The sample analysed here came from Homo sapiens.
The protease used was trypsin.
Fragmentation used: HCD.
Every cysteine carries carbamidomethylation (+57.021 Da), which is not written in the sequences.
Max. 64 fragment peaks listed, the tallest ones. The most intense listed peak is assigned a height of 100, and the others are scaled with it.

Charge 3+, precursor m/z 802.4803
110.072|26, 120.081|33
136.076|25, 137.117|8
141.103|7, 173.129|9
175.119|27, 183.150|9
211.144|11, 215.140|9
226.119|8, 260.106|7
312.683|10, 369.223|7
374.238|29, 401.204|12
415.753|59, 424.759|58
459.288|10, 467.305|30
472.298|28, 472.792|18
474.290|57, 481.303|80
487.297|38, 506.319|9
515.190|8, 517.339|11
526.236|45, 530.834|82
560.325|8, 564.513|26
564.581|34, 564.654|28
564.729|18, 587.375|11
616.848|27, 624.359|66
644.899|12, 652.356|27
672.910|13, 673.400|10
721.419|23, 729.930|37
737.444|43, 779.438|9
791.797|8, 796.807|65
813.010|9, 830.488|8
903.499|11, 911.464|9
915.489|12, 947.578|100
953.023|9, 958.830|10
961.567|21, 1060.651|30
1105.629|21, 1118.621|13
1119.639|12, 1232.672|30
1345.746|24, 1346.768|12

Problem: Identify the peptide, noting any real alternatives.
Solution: RLVHLQTLVLNGNPLLHAQLR, high, 99%

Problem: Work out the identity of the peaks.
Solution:
  175.119 y1
  487.297 y4
  624.359 y5
  312.683 y5++
  737.444 y6
  369.223 y6++
  947.578 y8
  474.290 y8++
  1118.621 y10
  1232.672 y11
  616.848 y11++
  1345.746 y12
  673.400 y12++
  506.319 b4
  374.238 b6++
  424.759 b7++
  481.303 b8++
  1060.651 b9
  530.834 b9++
  587.375 b10++
  672.910 b12++
  729.930 b13++
  830.488 b7-H2O
  415.753 b7-H2O++
  472.298 b8-H2O++
  472.792 b8-NH3++
  721.419 b13-NH3++
  796.807 prec-NH3+++
  183.150 internal PL-CO
  211.144 internal PL
  215.140 internal TL
  110.072 Imm-H